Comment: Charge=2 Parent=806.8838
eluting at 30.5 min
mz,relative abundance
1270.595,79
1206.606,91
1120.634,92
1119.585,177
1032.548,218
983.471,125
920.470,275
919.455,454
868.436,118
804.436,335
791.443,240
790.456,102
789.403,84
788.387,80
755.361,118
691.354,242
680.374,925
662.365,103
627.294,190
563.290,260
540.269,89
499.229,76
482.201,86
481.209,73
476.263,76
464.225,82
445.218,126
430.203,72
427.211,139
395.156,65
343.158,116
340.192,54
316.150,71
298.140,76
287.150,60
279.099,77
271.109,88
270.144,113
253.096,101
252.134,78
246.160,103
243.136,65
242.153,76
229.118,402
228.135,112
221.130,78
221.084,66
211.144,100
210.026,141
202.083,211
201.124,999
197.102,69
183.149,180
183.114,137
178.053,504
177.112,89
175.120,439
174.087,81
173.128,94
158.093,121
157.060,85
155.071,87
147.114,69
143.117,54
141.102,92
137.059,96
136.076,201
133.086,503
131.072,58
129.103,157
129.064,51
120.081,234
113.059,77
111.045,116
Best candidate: DLNSSIDLQSFM[Oxidation]AR (very strong)
Modifications: oxidation on M12 | Molecular formula: C67H109N19O25S | Calculated mass: 1611.7563 Da | Intensity explained: 36% | Backbone bonds with an ion: 9 of 13 | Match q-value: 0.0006 | Source protein: Ras/Rap GTPase-activating protein SynGAP (Syngap1, F6SEU4) | Organism: Mus musculus | Stretches of unproven order: D1-L2, S4-I6, F11-M12
Identified fragments:
y1: 175.120
y2: 246.160
y4: 540.269
y5: 627.294
y6: 755.361
y7: 868.436
y8: 983.471
y11: 1270.595
b2: 229.118
b3: 343.158
y1-NH3: 158.093
y4-CH4SO: 476.263
y6-CH4SO: 691.354
y7-CH4SO: 804.436
y9-CH4SO: 1032.548
y10-CH4SO: 1119.585
a2: 201.124
int(SID-H2O): 298.140
int(SID): 316.150
imm. F: 120.081

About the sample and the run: Sample species: Mus musculus. Sample details: material: cerebral cortex; genotype: 14-3-3θ S232A knock-in; sex: female; time: 3 months of age; extract: anti-14-3-3θ immunoprecipitation. Digestion enzyme: trypsin. Instrument used: LTQ Orbitrap Velos. Fragmentation used: HCD.